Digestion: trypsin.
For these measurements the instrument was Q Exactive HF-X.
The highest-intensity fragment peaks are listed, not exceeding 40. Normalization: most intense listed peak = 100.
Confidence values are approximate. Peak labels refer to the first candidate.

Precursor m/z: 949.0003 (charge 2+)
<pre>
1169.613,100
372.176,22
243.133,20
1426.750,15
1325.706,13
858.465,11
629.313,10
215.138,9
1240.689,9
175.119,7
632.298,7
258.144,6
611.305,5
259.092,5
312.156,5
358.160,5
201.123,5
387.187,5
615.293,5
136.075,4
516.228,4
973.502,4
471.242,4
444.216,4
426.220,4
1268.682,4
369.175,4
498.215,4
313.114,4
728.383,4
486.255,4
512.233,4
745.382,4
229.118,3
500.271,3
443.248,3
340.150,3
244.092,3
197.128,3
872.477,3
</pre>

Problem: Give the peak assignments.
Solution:
175.119 y1
444.216 y4
632.298 y6
745.382 y7
858.465 y8
973.502 y9
1169.613 y11
1268.682 y12
1325.706 y13
1426.750 y14
243.133 b2
372.176 b3
471.242 b4
629.313 b6
728.383 b7
611.305 b6-H2O
215.138 a2
443.248 a4
197.128 int(VP)
201.123 int(VT)
229.118 int(EV)
258.144 int(VTG)
259.092 int(EE)
312.156 int(PVD)
340.150 int(EEV-H2O)
358.160 int(EEV)
387.187 int(EVTG)

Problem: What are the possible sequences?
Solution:
1. IEEVTGVPVDIISTGPDR	0.99

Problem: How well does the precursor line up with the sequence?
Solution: Theoretical m/z 948.9993; mass error +1.1 ppm.